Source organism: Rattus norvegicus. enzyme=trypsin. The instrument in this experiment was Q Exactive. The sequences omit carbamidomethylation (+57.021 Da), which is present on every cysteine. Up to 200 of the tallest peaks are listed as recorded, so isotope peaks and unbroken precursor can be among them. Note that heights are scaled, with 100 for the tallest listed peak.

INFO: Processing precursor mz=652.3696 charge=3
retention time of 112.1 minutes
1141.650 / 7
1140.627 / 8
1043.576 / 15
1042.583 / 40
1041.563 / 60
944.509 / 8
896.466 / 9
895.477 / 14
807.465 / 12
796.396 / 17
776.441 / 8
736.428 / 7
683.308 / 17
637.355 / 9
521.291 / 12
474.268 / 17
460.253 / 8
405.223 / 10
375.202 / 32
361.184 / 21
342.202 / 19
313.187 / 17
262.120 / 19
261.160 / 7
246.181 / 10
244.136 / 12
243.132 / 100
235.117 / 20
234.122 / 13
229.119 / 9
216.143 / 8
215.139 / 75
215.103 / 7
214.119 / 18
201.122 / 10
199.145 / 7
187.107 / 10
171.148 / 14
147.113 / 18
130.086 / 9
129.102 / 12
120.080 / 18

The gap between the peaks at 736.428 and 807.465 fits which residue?
With a residue mass of 71.037, alanine (A) matches the gap of 71.037.

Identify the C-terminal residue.
K, lysine.

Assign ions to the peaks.
147.11 [y1], 246.18 [y2], 637.36 [y5], 736.43 [y6], 807.47 [y7], 944.51 [y8], 1041.56 [y9], 521.29 [y9^2+], 1140.63 [y10], 243.13 [b2], 342.20 [b3], 129.10 [y1-H2O], 130.09 [y1-NH3], 215.14 [a2], 171.15 [internal VV-CO], 199.15 [internal VV], 201.12 [internal EV-CO], 214.12 [internal VN], 229.12 [internal EV], 234.12 [internal NF-CO], 235.12 [internal PH], 261.16 [internal FL], 262.12 [internal NF], 313.19 [internal VVN], 375.20 [internal NFL], 405.22 [internal VPHA], 460.25 [internal VVNF], 474.27 [internal VNFL], 120.08 [imm F], 216.14 [a2 isotope], 244.14 [b2 isotope]

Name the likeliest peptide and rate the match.
IEVVNFLVPHAVYDIVK
Chance of being right: 99%

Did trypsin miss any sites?
None were missed.

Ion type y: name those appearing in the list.
y1, y2, y5, y6, y7, y8, y9 and y10.

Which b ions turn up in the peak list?
b2 and b3.

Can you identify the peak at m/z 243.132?
m/z 243.132: b2, the first 2 residues (IE), charge 1+.